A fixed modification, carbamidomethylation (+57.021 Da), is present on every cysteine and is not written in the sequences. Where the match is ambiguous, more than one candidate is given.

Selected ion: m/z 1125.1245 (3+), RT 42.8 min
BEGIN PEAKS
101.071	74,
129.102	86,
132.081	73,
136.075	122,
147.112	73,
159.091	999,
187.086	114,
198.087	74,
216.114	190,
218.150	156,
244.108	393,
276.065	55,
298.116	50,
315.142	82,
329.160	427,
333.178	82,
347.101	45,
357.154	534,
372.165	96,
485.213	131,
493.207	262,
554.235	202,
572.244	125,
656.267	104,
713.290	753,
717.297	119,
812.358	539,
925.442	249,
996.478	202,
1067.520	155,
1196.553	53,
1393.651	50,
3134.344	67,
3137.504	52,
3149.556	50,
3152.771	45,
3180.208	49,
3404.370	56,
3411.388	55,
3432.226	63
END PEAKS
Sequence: MAGWQSYVDNLMCDGCCQEAAIVGYCDAK as its M+1 isotope - very likely
Formula: C139H210N38O48S6
Calculated mass: 3371.3484 Da
Matched intensity: 67%
Species: Homo sapiens
Precursor neutral mass: 3372.352 Da (M+1 peak)
Interpreted peaks: immonium Q 101.071, y1-H2O 129.102, immonium Y 136.075, y1 147.112, immonium W 159.091, GW-CO internal 216.114, y2 218.150, GW internal 244.108, CD internal 276.065, WQ internal 315.142, y3 333.178, CDA internal 347.101, GWQ internal 372.165, y4 493.207, y5 656.267, y6 713.290, y7 812.358, y8 925.442, y9 996.478, y10 1067.520, y11 1196.553

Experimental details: Origin (species): Homo sapiens. Conditions of this sample: run type: fraction series; strain: MHCC97H; material: cells; health: hepatocellular carcinoma; method: Q Exactive, data-dependent LC-MS/MS. Precursors were fragmented using HCD.